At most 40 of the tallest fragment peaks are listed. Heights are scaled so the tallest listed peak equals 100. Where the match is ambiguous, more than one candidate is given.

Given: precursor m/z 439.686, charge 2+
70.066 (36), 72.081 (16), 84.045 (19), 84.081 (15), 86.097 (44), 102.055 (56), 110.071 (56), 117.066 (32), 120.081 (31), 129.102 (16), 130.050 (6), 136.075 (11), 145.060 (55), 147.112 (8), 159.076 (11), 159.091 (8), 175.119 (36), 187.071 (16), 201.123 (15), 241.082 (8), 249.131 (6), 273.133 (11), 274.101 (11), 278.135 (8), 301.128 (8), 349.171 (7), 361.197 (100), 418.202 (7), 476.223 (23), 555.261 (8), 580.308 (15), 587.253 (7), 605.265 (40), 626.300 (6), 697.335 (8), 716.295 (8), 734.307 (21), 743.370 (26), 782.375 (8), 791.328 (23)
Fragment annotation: y(1) 175.119 | y(2) 361.197 | y(3) 476.223 | y(4) 605.265 | y(5) 734.307 | y(6) 791.328 | b(2) 145.060 | b(3) 274.101 | y(4)-H2O 587.253 | y(5)-H2O 716.295 | a(2) 117.066 | internal-GE-CO 159.076 | internal-GE 187.071 | immonium E-H2O 84.045 | immonium E 102.055 | immonium W 159.091
What it could be:
#1 SGEEDWR, 99%
Formula: C36H51N11O15; Theoretical neutral mass: 877.3566 Da; Intensity explained: 55%; Bond coverage: 6 of 6; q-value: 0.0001; Residues the ladder does not order: none
Another precursor seems to contribute: KHEAFESDLAAHQDR (4+), giving y(3) 418.202 | y(4) 555.261 | y(5) 626.300 | y(6) 697.335

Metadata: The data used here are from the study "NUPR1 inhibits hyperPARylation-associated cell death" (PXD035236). Sample source (organism): Homo sapiens. The sample: strain: MiaPaCa-2; material: cell lysate immunoprecipitate; genotype: Flag-NUPR1 overexpression; treatment: glucose starvation; time: 24 h; extract: anti-Flag immunoprecipitation. The sample was digested using trypsin. Recorded with HCD fragmentation (instrument: Q Exactive Plus).